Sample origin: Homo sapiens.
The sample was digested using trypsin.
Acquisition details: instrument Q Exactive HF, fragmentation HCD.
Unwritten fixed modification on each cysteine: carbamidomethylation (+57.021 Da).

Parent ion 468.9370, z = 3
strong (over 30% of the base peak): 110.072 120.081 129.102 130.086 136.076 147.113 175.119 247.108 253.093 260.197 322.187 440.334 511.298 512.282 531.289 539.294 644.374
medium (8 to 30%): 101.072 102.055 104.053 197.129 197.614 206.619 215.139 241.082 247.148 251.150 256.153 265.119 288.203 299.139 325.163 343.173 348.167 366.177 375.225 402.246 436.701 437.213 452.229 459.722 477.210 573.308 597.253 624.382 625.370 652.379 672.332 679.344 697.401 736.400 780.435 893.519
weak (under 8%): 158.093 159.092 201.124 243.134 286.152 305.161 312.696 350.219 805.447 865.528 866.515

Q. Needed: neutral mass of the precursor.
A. The neutral mass is 1403.789 Da, from (m/z − 1.00728) × 3.

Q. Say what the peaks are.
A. y1 (147.11) | y2 (260.20) | y3 (375.23) | y4 (512.28) | y5 (625.37) | y7 (866.52) | b2 (286.15) | b3 (343.17) | b5 (539.29) | b6 (652.38) | b7 (780.44) | b8 (893.52) | b10^2 (573.31) | y1-H2O (129.10) | y1-NH3 (130.09) | y6-NH3 (736.40) | b3-H2O (325.16) | a1 (102.06) | a5 (511.30) | a6 (624.38) | a8 (865.53) | int LHD (366.18) | Q immonium (101.07) | H immonium (110.07)

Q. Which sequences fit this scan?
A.
1. ERGPVLQLHDLK | 99%